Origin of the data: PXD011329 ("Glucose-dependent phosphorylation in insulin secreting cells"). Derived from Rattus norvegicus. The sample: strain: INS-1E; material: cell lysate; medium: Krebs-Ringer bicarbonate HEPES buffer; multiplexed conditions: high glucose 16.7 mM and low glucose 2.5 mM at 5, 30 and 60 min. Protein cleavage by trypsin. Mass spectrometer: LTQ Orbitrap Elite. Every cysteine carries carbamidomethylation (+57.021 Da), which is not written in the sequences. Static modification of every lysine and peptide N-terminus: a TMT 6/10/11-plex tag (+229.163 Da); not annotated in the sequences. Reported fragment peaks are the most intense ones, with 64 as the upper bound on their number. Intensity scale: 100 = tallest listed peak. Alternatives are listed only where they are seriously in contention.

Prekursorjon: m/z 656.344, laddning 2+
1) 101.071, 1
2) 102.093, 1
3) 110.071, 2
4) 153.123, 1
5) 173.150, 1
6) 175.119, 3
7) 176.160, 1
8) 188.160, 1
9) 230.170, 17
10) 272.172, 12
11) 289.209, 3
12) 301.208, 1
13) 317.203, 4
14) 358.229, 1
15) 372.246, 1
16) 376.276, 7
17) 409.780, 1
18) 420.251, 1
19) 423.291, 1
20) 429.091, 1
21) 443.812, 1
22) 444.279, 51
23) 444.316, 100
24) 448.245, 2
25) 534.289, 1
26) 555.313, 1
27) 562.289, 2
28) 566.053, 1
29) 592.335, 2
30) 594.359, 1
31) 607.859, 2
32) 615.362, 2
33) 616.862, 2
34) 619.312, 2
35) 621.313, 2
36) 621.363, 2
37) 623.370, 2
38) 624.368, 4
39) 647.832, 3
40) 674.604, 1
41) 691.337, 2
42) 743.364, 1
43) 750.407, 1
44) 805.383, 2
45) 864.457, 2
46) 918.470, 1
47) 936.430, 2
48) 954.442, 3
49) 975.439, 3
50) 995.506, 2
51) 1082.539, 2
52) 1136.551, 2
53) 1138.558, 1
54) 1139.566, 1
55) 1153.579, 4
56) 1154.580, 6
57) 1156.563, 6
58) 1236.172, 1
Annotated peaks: tag ion 230.170, y1+ 376.276, b1+ 317.203, precursor-NH3++ 647.832, a1+ 289.209, y6+ 995.506, y5+ 864.457, b3+ 562.289, b5+ 805.383, b2+ 448.245, y3+ 621.363, b6+ 936.430, b4+ 691.337, y4+ 750.407, a2+ 420.251, a3+ 534.289
Putative IDs:
* SMNENMK: 0.90
Chemical formula: C48[13C]8H96N12[15N]2O17S2 | Monoisotopic mass: 1310.6728 Da | Matched intensity: 18% | Cleavages seen: 6 of 6 | Measured neutral mass: 1310.673 Da | Residues whose order the peaks leave open: none